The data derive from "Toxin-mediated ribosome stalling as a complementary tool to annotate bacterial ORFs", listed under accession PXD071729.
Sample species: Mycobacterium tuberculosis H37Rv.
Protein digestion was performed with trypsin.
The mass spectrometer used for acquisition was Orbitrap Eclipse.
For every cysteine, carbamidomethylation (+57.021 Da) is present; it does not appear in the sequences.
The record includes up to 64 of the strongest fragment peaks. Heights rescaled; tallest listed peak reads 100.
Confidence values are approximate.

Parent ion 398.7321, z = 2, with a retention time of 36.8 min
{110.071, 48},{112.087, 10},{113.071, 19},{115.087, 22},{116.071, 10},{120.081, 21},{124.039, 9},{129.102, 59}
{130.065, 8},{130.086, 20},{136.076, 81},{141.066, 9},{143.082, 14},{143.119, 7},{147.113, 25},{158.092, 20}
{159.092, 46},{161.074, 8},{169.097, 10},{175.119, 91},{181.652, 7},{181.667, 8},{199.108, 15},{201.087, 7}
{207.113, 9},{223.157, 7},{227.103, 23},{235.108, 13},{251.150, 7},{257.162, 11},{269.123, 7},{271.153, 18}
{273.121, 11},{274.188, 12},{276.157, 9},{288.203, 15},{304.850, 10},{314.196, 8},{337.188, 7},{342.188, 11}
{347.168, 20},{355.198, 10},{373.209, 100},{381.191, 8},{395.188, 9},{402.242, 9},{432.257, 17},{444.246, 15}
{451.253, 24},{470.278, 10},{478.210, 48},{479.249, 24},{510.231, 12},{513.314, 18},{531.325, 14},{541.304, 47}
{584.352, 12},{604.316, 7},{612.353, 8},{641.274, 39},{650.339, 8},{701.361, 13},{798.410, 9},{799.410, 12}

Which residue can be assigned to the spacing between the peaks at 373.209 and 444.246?
The peaks are 71.037 apart, matching alanine (A) with residue mass 71.037.

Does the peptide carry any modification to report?
No.

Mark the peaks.
147.11 y1+ +K; 276.16 y2+ +E; 373.21 y3+ +P; 444.25 y4+ +A; 541.30 y5+ +P; 271.15 y5++; 143.08 b2+ +AA; 129.10 y1-H2O+; 130.09 y1-NH3+; 355.20 y3-H2O+; 115.09 a2+

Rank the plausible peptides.
  AALPAPEK	99%